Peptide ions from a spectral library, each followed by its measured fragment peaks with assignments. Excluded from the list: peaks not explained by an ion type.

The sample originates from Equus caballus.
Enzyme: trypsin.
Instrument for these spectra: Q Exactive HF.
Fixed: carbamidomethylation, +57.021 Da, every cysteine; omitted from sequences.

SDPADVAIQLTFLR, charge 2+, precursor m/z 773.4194
175.120 [17.1] y1
284.125 [100.0] int DPA
454.227 [8.7] int PADVA
536.321 [9.3] y4
649.407 [9.3] y5
777.461 [27.4] y6
890.546 [32.6] y7
961.586 [49.6] y8
1060.651 [12.9] y9
1175.683 [11.8] y10
Estimated probability: 99%